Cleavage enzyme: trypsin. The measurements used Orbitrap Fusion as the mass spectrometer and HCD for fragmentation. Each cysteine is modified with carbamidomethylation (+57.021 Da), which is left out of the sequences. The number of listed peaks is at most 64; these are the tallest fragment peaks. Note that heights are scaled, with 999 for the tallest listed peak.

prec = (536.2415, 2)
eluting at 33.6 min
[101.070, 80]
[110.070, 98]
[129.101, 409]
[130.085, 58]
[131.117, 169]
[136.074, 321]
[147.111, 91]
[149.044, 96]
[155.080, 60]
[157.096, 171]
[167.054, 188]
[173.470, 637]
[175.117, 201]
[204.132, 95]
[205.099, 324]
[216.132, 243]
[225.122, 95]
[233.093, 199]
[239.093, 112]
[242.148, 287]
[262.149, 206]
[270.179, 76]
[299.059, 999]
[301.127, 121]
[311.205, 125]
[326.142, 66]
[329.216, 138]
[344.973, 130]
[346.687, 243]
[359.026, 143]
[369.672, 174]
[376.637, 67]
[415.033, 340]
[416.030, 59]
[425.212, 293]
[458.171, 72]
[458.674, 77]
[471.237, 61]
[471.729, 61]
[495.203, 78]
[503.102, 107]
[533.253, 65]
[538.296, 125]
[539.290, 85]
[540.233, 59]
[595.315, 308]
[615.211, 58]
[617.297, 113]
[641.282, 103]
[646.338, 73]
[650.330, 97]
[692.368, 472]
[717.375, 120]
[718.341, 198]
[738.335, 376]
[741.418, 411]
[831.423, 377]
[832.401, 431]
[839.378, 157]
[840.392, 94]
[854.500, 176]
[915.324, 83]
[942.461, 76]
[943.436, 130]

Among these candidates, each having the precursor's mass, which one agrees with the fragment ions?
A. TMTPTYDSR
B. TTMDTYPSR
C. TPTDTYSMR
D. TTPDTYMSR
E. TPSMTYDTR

Answer: A
The b and y ions that match come to 8 for A, 4 for B, 1 for C, 2 for D and 1 for E.

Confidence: 0.98
Marked peaks:
  175.117 y1
  262.149 y2
  540.233 y4
  641.282 y5
  738.335 y6
  369.672 y6 2+
  839.378 y7
  233.093 b2
  205.099 a2
  136.074 immonium Y